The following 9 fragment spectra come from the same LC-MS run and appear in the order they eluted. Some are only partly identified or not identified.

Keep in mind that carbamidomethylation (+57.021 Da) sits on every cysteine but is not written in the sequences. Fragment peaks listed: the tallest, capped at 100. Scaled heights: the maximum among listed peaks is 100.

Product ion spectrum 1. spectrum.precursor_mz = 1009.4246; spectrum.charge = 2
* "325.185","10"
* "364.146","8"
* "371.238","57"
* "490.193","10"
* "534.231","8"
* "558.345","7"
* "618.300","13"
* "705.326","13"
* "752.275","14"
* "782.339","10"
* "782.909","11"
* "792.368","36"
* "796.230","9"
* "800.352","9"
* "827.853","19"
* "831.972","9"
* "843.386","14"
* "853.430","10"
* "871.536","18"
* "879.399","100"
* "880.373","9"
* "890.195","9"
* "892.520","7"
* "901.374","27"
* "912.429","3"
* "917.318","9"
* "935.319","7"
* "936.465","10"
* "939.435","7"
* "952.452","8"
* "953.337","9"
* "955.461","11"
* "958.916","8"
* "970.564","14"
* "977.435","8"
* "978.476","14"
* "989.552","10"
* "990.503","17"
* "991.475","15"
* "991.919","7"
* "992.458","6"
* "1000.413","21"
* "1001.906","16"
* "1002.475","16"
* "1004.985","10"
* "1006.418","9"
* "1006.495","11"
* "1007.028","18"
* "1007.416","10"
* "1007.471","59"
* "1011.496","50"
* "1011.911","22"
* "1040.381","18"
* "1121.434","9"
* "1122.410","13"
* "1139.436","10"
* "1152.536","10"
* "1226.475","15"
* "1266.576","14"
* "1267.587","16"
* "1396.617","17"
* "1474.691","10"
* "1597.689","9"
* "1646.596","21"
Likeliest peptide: SEFGSDENSSVSSSSCPVR, secure, 99%
Labelled peaks:
y3 371.238
y5 618.300
y6 705.326
y7 792.368
y8 879.399
y9 978.476
y11 1152.536
y12 1266.576
y15 1597.689
y16²⁺ 827.853
y17²⁺ 901.374
b3 364.146
b7 752.275
b9 953.337
b10 1040.381
b11 1139.436
b12 1226.475
b5-H2O 490.193
b9-H2O 935.319
b11-H2O 1121.434
b11-NH3 1122.410
parent-H2O²⁺ 1000.413
y12 iso1 1267.587

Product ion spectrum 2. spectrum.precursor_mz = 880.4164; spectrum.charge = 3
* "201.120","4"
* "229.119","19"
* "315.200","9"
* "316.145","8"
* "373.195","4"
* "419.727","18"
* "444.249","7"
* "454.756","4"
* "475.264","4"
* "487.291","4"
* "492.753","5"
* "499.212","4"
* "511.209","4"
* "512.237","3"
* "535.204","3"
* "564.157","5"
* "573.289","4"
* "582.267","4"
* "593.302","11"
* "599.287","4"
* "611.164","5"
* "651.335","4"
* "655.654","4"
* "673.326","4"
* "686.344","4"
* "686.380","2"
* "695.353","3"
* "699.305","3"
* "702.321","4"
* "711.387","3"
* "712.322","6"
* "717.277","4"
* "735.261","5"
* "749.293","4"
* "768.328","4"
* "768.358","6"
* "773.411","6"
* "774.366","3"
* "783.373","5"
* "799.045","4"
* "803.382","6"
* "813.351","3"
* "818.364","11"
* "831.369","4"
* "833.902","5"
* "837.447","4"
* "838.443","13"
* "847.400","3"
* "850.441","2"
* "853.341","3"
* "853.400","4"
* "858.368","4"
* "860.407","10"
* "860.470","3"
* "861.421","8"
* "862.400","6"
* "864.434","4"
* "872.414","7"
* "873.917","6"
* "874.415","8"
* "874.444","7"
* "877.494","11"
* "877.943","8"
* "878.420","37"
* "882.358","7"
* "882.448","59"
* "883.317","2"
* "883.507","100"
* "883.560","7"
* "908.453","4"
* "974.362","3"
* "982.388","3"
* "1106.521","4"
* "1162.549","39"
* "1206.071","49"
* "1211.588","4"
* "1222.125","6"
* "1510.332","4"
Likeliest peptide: VESPSALSHPEETGSEQTSLEEPAK, probable, 90%
Labelled peaks:
y3 315.200
y4 444.249
y5 573.289
y6 686.380
y7 773.411
y8 874.444
y22²⁺ 1162.549
y23²⁺ 1206.071
y24³⁺ 847.400
b2 229.119
b3 316.145
b9 908.453
y9-H2O²⁺ 492.753
b14-H2O²⁺ 702.321
a2 201.120
parent-H2O³⁺ 874.415
PSALSH internal 593.302

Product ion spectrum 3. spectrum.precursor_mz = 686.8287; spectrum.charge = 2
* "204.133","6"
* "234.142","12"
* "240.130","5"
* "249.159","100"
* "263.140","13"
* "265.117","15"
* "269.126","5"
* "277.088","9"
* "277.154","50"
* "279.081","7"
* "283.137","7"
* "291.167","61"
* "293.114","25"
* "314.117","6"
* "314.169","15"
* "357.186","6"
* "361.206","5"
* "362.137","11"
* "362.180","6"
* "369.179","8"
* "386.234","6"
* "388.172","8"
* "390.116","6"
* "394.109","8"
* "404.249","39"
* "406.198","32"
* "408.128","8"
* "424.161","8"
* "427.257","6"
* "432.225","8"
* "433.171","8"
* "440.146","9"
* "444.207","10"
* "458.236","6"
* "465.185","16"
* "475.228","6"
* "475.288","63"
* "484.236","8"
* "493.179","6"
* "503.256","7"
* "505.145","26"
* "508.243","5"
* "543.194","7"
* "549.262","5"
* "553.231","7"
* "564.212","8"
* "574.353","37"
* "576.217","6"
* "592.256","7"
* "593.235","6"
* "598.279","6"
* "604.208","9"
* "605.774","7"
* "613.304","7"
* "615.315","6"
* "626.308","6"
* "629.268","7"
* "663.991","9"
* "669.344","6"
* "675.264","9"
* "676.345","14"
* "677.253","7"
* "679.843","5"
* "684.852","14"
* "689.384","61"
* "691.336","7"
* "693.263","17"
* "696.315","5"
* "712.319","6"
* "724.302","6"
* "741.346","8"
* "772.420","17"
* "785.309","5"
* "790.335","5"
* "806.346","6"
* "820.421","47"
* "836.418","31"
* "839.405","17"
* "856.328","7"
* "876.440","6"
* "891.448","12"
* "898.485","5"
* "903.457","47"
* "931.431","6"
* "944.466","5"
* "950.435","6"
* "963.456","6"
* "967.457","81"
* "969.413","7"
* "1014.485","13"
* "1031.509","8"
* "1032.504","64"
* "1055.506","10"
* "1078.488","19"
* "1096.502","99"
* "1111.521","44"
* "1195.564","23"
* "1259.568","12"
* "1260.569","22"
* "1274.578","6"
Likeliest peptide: IYEM(+15.99)MDVALSGK, favoured, 70%; alternatively IYEMM(+15.99)DVALSGK, outside chance, 30%
Labelled peaks (best match):
y2 204.133
y3 291.167
y4 404.249
y5 475.288
y6 574.353
y7 689.384
y8 820.421
y9 967.457
y9²⁺ 484.236
y10 1096.502
y11 1259.568
b2 277.154
b3 406.198
b4 553.231
b8 969.413
y4-H2O 386.234
y9-CH4SO 903.457
y9-NH3 950.435
y9-H2O²⁺ 475.228
y10-CH4SO 1032.504
y10-H2O 1078.488
y11-CH4SO 1195.564
a2 249.159
YE-CO internal 265.117
EM(+15.99) internal 277.088
YE internal 293.114
EM(+15.99)M-H2O internal 390.116
M(+15.99)MD internal 394.109
EM(+15.99)M internal 408.128
YEM(+15.99) internal 440.146
M(+15.99)MDV internal 493.179

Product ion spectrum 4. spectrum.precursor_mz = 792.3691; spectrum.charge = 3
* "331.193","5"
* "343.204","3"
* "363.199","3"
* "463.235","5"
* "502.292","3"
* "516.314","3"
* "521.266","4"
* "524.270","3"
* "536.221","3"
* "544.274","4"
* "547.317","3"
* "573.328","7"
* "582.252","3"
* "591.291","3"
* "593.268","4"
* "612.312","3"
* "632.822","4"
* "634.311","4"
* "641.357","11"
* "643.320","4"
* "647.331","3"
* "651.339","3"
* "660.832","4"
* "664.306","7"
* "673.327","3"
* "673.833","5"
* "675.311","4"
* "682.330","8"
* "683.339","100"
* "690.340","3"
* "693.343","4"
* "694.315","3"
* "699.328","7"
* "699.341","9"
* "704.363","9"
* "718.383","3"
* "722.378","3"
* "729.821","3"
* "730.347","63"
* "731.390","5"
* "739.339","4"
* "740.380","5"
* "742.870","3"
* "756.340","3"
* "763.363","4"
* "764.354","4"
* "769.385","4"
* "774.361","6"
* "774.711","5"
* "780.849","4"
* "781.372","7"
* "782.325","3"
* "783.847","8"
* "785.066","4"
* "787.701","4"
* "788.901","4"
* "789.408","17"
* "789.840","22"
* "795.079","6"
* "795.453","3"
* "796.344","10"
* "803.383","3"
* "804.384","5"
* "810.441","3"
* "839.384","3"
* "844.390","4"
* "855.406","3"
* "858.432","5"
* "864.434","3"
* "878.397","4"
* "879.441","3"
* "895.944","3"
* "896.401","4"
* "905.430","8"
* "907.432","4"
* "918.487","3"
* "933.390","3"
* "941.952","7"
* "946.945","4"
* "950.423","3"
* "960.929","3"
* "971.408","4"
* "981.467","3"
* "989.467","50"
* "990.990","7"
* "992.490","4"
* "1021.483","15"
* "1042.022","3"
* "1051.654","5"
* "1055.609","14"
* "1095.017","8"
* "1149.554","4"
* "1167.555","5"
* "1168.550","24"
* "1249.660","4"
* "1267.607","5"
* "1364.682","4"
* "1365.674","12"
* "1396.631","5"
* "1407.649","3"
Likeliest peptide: ADPNPASDVEDKFEESAPEVTK, probable, 90%
Labelled peaks:
y5 573.328
y7 731.390
y9 989.467
y11²⁺ 632.822
y12²⁺ 690.340
y14²⁺ 804.384
y16²⁺ 905.430
y20²⁺ 1095.017
y20³⁺ 730.347
b18²⁺ 950.423
y16-H2O²⁺ 896.401

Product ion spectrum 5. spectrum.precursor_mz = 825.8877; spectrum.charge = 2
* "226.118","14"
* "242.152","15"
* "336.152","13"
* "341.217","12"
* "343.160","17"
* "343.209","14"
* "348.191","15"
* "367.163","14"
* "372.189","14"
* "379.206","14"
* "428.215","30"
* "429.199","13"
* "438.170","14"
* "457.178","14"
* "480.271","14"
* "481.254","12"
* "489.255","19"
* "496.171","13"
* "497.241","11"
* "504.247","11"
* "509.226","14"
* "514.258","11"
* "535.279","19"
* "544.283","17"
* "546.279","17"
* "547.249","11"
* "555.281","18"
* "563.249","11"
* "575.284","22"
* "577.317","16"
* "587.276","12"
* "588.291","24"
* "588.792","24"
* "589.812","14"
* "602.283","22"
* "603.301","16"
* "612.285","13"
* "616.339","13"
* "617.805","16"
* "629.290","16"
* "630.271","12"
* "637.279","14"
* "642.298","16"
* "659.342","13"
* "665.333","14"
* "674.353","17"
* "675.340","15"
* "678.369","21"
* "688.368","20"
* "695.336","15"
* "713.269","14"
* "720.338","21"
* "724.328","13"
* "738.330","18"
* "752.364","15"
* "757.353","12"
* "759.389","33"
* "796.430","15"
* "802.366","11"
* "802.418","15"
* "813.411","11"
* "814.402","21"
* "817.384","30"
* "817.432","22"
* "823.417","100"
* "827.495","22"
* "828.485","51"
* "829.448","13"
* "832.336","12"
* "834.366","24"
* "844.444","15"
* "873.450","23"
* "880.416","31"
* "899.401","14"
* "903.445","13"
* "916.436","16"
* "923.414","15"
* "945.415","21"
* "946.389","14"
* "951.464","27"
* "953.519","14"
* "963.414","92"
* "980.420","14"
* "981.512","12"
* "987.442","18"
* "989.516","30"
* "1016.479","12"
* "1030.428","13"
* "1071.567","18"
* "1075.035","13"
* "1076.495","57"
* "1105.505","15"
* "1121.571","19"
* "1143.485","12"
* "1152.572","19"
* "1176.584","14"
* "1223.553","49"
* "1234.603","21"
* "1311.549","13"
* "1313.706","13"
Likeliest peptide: ALDQFIECANWQR, secure, 99%
Labelled peaks:
y3 489.255
y4 603.301
y6 834.366
y7 963.414
y8 1076.495
y9 1223.553
y9²⁺ 612.285
b4 428.215
b5 575.284
b6 688.368
y7-NH3 946.389
parent-NH3²⁺ 817.384
LDQF internal 504.247

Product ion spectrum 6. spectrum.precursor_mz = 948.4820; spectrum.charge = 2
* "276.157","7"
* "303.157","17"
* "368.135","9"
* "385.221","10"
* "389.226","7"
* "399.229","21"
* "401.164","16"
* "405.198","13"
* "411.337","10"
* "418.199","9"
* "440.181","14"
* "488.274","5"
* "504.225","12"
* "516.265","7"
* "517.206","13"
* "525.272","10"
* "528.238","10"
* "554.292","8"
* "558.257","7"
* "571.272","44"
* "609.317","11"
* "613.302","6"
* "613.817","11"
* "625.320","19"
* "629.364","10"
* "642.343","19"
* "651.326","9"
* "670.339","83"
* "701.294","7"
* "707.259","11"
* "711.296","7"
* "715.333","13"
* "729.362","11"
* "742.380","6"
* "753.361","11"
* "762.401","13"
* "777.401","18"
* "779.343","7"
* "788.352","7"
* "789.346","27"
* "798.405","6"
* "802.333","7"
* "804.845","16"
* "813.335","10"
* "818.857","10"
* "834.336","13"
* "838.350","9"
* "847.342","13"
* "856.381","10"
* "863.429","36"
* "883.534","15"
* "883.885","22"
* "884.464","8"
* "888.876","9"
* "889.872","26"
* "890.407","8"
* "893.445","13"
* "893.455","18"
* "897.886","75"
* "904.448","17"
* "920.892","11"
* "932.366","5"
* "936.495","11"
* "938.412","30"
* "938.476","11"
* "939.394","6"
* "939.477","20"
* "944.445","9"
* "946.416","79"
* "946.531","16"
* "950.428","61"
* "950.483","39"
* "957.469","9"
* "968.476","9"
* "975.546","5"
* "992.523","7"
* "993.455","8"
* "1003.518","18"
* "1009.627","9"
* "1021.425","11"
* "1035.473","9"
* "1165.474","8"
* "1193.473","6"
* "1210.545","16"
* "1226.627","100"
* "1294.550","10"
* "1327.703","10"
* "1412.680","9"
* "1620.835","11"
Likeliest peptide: AVGDDIVPHVMPFIEEK, secure, 99%
Labelled peaks:
y2 276.157
y3 405.198
y6 762.401
y7 893.445
y8 992.523
y10 1226.627
y10²⁺ 613.817
y13²⁺ 777.401
y15²⁺ 863.429
b6 571.272
b7 670.339
b9 904.448
b10 1003.518
b15 1620.835
b5-H2O 440.181
a7 642.343
parent-H2O²⁺ 939.477
GDDI internal 401.164

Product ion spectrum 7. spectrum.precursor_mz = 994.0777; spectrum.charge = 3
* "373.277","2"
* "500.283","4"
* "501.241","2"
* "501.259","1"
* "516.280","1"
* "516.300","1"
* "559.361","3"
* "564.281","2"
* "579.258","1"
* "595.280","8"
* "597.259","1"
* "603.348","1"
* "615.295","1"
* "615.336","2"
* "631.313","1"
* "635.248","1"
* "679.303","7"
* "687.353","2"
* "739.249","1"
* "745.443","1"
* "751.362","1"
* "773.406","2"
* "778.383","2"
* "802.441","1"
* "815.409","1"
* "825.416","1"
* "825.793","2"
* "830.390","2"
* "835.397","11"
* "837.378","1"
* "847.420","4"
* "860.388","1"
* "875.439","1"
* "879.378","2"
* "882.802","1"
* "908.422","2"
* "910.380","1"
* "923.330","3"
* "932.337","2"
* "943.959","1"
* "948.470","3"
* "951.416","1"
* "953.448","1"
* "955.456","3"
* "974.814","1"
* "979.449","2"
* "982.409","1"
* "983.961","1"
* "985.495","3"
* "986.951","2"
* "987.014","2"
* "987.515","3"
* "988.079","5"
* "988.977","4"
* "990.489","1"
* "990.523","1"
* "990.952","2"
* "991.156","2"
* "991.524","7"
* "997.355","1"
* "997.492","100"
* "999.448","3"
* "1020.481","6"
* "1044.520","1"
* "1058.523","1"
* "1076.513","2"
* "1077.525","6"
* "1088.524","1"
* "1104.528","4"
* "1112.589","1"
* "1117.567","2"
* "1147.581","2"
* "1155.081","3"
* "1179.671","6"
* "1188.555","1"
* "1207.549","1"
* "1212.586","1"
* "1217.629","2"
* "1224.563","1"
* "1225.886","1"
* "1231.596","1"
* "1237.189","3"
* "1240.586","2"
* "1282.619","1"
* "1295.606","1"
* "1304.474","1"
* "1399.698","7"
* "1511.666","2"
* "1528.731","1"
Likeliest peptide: TNKGDEDDEDDDENGDVENEWWILK, uncertain, 60%
Labelled peaks:
y3 373.277
y4 559.361
y5 745.443
y8 1117.567
b16²⁺ 882.802
b17²⁺ 932.337
b22²⁺ 1304.474
b17-H2O²⁺ 923.330
parent-H2O³⁺ 988.079

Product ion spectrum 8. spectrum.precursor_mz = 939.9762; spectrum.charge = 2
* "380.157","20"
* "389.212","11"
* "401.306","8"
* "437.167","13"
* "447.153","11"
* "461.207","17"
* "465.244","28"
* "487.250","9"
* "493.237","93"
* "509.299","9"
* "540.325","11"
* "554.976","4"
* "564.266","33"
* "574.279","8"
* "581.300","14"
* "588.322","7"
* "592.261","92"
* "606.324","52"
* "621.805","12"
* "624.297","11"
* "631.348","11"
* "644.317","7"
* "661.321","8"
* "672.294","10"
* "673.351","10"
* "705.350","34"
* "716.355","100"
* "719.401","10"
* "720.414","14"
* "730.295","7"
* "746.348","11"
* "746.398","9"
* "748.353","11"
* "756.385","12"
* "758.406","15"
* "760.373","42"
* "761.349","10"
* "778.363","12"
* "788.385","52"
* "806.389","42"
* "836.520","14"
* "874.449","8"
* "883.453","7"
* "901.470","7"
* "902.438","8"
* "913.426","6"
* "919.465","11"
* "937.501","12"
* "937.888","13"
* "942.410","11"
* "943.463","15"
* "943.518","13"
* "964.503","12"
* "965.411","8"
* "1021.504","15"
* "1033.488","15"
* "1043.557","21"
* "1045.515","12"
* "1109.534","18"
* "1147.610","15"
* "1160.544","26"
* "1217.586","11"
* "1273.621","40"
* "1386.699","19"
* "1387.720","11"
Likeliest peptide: (-17.03)-QGPNILLDDTLPTEVDR, probable, 90%
Labelled peaks:
y3 389.212
y6 716.355
y9 1045.515
y10 1160.544
y11 1273.621
y12 1386.699
b4 380.157
b5 493.237
b6 606.324
b7 719.401
b6-H2O 588.322
b10-NH3 1033.488
a5 465.244

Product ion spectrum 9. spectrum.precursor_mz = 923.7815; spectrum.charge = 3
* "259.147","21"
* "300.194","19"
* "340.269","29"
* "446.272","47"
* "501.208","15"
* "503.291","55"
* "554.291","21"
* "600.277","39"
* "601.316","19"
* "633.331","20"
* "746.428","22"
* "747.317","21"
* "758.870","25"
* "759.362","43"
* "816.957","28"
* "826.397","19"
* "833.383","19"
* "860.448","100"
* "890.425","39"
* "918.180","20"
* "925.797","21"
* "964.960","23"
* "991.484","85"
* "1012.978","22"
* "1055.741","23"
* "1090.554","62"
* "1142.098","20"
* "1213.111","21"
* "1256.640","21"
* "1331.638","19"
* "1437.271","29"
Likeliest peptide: LADDEKLDETSLWYVMDELGSALR, probable, 90%
Labelled peaks:
y4 446.272
y5 503.291
y8 860.448
y9 991.484
y10 1090.554
b13²⁺ 758.870
b17²⁺ 1012.978
b11-H2O²⁺ 600.277

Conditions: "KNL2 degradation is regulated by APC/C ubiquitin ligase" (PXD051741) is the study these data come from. Sampled organism(s): Arabidopsis thaliana. Recorded for this sample: extract: IgG bead affinity purification, in-gel tryptic digest. Digestion: trypsin. MS used: maXis.